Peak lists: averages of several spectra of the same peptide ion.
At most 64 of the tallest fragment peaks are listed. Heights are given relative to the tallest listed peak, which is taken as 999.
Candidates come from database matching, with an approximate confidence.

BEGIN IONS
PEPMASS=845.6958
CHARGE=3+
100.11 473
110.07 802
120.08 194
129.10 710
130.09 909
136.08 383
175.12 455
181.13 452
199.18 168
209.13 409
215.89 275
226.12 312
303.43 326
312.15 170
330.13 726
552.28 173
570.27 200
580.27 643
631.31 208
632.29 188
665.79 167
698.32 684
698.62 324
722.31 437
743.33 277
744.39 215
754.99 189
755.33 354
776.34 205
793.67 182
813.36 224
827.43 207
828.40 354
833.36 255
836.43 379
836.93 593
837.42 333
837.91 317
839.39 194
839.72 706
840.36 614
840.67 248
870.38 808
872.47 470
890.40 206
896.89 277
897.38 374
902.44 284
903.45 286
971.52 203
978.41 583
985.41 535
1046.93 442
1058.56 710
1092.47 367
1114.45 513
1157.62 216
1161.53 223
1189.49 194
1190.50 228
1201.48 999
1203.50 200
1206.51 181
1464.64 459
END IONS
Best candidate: (cm)-VDGLHYFSDNKSEDGDQTYMR
Conf.: 99%
Explained intensity: 48%
Stretches of unproven order: S8-D9, D16-Q17, T18-M20
What each peak is: 175.12: y_1, 570.27: y_4, 813.36: y_6, 870.38: y_7, 985.41: y_8, 1114.45: y_9, 1201.48: y_10, 722.31: y_12^2, 896.89: y_15^2, 978.41: y_16^2, 1046.93: y_17^2, 754.99: y_19^3, 1189.49: y_20^2, 330.13: b_3, 580.27: b_5, 743.33: b_6, 890.40: b_7, 1092.47: b_9, 1206.51: b_10, 833.36: b_14^2, 130.09: a_1, 552.28: a_5, 110.07: immonium H, 120.08: immonium F, 136.08: immonium Y, 755.33: y_19^3 isotope, 897.38: y_15^2 isotope

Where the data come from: Derived from Escherichia coli. Fragmented by HCD.